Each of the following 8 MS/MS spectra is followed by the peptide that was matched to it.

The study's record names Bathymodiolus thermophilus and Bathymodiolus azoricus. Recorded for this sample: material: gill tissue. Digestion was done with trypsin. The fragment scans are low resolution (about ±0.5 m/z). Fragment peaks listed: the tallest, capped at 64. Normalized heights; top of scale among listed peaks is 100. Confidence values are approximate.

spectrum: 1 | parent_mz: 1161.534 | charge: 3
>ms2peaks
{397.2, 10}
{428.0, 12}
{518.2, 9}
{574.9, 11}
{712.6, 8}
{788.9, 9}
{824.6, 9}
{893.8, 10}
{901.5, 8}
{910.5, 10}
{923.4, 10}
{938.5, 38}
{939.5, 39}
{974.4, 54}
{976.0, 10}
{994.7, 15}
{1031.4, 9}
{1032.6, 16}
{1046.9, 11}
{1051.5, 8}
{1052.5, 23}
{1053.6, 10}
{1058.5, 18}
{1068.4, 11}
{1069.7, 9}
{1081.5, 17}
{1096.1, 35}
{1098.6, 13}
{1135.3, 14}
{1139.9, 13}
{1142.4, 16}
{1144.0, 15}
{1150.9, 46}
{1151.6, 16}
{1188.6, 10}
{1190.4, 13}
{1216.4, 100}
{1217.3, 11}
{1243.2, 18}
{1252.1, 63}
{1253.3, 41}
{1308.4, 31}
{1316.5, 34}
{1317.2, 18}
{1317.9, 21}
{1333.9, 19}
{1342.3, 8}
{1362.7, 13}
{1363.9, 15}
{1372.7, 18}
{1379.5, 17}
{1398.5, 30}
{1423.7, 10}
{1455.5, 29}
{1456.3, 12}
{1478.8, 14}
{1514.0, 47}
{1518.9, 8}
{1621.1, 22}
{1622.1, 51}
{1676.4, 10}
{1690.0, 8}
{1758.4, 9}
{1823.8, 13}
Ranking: {"LESEDDYEAIEELAGEVIDFFAENALEHER": "90%"}
PTMs: none; Molecular formula: C152H224N36O58
Peaks accounted for: 1216.4 y21^2+ | 1252.1 y22^2+ | 974.4 y17^2+ | 938.5 y16^2+ | 1316.5 y23^2+ | 1308.4 b23^2+ | 1455.5 y25^2+ | 1052.5 b9 | 1621.1 y28^2+ | 994.7 b18-18^2+ | 1362.7 y11 | 1068.4 y9 | 1423.7 b12 | 1676.4 y29-18^2+ | 1053.6 b9 isotope | 1051.5 y9-17 | 1690.0 y14 | 712.6 b12^2+

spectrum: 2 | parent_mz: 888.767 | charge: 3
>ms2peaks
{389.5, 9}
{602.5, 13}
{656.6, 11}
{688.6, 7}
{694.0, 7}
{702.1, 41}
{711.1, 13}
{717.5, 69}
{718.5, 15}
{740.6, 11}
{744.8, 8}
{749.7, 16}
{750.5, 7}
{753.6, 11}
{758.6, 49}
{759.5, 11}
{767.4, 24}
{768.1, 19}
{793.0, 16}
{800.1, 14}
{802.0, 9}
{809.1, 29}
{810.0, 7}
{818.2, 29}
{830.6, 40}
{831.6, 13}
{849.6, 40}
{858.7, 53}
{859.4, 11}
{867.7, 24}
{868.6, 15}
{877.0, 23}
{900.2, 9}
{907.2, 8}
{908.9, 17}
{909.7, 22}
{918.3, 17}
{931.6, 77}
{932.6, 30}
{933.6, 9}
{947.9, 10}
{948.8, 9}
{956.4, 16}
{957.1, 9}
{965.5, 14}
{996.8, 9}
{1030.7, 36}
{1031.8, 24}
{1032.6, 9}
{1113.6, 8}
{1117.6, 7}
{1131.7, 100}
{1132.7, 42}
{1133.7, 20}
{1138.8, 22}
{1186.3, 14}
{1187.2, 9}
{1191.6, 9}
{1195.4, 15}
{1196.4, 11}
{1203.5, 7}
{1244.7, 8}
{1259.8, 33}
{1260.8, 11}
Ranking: {"ASTGDGDDKNTEQTITVTIDNVLEK": "99%"}
PTMs: none; Molecular formula: C109H182N30O47
Peaks accounted for: 1131.7 y10 | 931.6 y8 | 717.5 y6 | 758.6 b15-18^2+ | 1132.7 y10 isotope | 702.1 b14-18^2+ | 830.6 y7 | 1030.7 y9 | 1259.8 b24^2+ | 932.6 y8 isotope | 809.1 b16-18^2+ | 818.2 b16^2+ | 767.4 b15^2+ | 1031.8 y9 isotope | 867.7 b17^2+ | 1138.8 b22^2+ | 918.3 b18^2+ | 718.5 y6 isotope | 1195.4 b23^2+ | 1186.3 b23-18^2+ | 831.6 y7 isotope | 602.5 y5 | 711.1 b14^2+ | 802.0 y14^2+ | 1191.6 b12 | 1113.6 y10-18 | 1203.5 y22^2+

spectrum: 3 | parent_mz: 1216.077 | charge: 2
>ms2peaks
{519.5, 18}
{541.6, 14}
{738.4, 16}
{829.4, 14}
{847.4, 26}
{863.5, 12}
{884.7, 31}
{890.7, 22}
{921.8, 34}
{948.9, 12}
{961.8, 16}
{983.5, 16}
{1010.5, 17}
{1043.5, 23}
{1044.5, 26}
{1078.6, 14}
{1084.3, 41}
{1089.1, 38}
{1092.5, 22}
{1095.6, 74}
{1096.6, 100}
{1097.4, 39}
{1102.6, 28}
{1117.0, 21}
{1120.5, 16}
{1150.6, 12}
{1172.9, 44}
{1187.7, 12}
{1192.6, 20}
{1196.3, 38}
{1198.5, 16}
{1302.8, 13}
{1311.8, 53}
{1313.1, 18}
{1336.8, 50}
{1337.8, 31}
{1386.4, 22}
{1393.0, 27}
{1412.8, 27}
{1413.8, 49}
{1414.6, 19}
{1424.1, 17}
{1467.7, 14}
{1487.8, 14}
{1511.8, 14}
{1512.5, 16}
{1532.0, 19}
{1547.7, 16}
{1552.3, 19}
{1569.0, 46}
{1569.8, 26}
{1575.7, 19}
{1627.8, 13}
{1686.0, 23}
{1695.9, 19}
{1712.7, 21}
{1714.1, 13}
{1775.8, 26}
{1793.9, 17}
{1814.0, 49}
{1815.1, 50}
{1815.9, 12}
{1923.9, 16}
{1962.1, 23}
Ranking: {"GDGQLFTGSGVTTDPNFVFNETK": "90%"}
PTMs: none; Molecular formula: C107H159N27O38
Peaks accounted for: 1095.6 y9 | 1311.8 y11 | 1336.8 b14 | 1815.1 y17 isotope | 1814.0 y17 | 1569.0 y14 | 884.7 y7 | 1337.8 b14 isotope | 1102.6 b12-18 | 1412.8 y12 | 1192.6 y10-18 | 1695.9 y16-17 | 1793.9 b18 | 1120.5 b12 | 1547.7 b16 | 1923.9 b19-17 | 1511.8 y13 | 863.5 b9 | 1187.7 y22^2+

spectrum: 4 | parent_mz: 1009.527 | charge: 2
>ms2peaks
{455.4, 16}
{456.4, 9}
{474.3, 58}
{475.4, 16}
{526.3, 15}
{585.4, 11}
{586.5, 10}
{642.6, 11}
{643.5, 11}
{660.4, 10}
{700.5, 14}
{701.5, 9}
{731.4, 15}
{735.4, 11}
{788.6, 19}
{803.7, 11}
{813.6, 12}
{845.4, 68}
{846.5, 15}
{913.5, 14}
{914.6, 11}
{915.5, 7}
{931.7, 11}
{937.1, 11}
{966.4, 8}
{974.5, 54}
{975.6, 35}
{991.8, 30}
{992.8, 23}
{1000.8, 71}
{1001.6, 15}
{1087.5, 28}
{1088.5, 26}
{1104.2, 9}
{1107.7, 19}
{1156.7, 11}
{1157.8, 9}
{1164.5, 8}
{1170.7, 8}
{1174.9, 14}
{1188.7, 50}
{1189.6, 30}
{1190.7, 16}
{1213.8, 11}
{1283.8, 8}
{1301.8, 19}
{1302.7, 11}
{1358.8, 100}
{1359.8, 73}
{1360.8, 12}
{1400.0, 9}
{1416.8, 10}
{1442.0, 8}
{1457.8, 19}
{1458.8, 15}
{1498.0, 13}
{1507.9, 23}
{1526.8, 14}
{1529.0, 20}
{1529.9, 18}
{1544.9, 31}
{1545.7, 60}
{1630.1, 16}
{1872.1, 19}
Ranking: {"QFLTAVGLTLEGGEQPETK": "99%"}
PTMs: none; Molecular formula: C89H144N22O31
Peaks accounted for: 1358.8 y13 | 1359.8 y13 isotope | 1000.8 precursor-18^2+ | 845.4 y8 | 474.3 y4 | 974.5 y9 | 1188.7 y11 | 975.6 y9 isotope | 1544.9 b15 | 1189.6 y11 isotope | 1087.5 y10 | 788.6 y7 | 1457.8 y14 | 1872.1 b18 | 1301.8 y12 | 475.4 y4 isotope | 731.4 y6 | 1458.8 y14 isotope | 846.5 y8 isotope | 700.5 b7-17 | 913.5 b9-18 | 1526.8 b15-18 | 813.6 b8-17 | 642.6 y12-18^2+ or b6-18 | 1156.7 b11-17 | 1302.7 y12 isotope | 585.4 y5-17 | 931.7 b9 | 660.4 b6 | 1416.8 b14 | 1157.8 b11-17 isotope | 1170.7 y11-18

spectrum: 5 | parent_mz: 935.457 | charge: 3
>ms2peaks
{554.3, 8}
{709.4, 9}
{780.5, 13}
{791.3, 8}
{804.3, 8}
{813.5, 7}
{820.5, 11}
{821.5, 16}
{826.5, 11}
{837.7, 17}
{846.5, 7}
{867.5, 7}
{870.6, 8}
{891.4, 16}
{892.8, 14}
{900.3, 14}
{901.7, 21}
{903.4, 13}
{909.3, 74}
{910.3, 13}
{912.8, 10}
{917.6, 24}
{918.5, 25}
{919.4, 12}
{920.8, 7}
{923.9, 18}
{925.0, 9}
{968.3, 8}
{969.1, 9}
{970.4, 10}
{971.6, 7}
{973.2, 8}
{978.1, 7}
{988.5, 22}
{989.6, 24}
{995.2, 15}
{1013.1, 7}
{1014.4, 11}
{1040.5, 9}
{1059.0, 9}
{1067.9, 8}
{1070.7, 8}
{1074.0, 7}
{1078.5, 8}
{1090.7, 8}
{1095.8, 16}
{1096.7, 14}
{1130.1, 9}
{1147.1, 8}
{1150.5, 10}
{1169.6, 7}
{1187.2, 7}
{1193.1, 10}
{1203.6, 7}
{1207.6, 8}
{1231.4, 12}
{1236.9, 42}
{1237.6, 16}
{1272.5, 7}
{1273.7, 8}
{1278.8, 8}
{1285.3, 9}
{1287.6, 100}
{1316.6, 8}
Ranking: {"YVNEFYTAPNPQATIDLSAYNVTGR": "90%"}
PTMs: none; Molecular formula: C126H186N32O41
Peaks accounted for: 1287.6 b23^2+ | 909.3 y17^2+ | 1236.9 b22^2+ | 917.6 b7 | 988.5 b8 | 1095.8 y10 | 995.2 y19^2+ | 1096.7 y10 isotope | 780.5 y7 | 1150.5 y21^2+ | 1130.1 b20^2+ | 709.4 y6 | 1013.1 b18^2+ | 867.5 y8 | 1187.2 b21^2+ | 846.5 b15-18^2+

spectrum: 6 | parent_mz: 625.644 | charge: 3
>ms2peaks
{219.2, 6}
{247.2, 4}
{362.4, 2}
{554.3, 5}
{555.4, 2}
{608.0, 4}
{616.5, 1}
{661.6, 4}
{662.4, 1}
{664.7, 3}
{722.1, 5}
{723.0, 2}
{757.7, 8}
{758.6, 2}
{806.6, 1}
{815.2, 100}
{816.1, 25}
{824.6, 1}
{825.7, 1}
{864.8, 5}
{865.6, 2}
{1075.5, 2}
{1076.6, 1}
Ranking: {"FVDADIGSSVSKDPYFK": "90%"}
PTMs: none; Molecular formula: C86H127N19O28
Peaks accounted for: 815.2 y15^2+ | 757.7 y14^2+ | 219.2 a2 | 864.8 y16^2+ | 722.1 y13^2+ | 554.3 y4 | 247.2 b2 | 608.0 y11^2+ | 664.7 y12^2+ | 555.4 y4 isotope

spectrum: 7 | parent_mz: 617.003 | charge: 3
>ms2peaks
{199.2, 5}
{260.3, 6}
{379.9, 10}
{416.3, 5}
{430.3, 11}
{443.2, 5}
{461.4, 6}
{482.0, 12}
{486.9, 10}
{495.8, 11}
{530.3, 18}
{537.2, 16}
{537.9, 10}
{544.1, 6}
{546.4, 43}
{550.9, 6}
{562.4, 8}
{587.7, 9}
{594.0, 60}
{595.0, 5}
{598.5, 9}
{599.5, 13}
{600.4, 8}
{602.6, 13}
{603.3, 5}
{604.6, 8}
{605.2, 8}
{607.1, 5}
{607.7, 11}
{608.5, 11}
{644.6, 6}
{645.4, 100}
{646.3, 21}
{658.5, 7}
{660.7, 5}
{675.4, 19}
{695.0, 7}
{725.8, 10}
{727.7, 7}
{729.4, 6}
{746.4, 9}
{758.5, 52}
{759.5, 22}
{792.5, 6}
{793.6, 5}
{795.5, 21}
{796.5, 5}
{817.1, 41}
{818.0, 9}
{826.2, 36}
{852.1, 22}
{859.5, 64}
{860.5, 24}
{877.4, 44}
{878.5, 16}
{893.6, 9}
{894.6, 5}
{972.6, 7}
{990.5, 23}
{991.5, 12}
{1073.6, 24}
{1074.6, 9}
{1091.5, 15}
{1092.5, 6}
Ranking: {"VVDFTLSDITIDNGVIK": "99%"}
PTMs: none; Molecular formula: C83H137N19O28
Peaks accounted for: 645.4 y6 | 859.5 y8 | 594.0 b11-18^2+ | 758.5 y7 | 877.4 b8 | 546.4 b10^2+ | 817.1 y15-18^2+ | 826.2 y15^2+ | 860.5 y8 isotope | 990.5 b9 | 852.1 b16^2+ | 759.5 y7 isotope | 795.5 b15^2+ | 646.3 y6 isotope | 675.4 b6 | 530.3 y5 | 878.5 b8 isotope | 1091.5 b10 | 991.5 b9 isotope | 430.3 y8^2+ or b8-18^2+ | 495.8 b9^2+ | 486.9 y9^2+ or b9-18^2+ | 379.9 y7^2+ | 562.4 b5 | 972.6 y9 | 695.0 y13^2+ | 260.3 y2 | 644.6 y12^2+ | 461.4 b4 | 1092.5 b10 isotope | 443.2 b4-18 | 199.2 b2 | 416.3 y4

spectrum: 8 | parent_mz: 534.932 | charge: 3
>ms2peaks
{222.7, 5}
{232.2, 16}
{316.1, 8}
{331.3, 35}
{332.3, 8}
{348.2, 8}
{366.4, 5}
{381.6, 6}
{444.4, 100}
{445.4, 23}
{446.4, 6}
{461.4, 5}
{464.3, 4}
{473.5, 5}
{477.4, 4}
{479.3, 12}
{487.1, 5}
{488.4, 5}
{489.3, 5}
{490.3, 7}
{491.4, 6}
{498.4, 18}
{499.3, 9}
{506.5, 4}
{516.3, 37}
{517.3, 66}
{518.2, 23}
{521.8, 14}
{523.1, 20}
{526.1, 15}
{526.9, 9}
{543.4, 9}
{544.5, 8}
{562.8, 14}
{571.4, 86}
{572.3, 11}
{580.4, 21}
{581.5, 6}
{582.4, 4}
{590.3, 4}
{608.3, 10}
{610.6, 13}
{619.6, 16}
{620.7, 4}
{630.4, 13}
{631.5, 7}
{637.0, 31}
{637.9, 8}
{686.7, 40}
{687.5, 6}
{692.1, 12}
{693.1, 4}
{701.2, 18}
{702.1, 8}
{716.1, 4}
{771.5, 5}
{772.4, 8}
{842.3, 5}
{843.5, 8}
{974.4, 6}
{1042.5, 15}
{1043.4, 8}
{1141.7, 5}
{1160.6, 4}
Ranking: {"DSYLEYAMSVIVGR": "99%"}
PTMs: none; Molecular formula: C71H111N17O23S
Peaks accounted for: 444.4 y4 | 571.4 b10-18^2+ | 686.7 b12^2+ | 331.3 y3 | 637.0 b11^2+ | 445.4 y4 isotope | 580.4 b10^2+ | 701.2 y12^2+ | 498.4 y9^2+ | 232.2 y2 | 619.6 y11^2+ | 562.8 y10^2+ | 521.8 b9-18^2+ | 630.4 y6 | 610.6 y11-18^2+ | 479.3 b4 | 692.1 y12-18^2+ | 608.3 b5 | 543.4 y5 | 348.2 b3-18 | 631.5 y6 isotope | 842.3 b7 | 489.3 y9-18^2+ | 222.7 y4^2+ | 771.5 b6 | 590.3 b5-18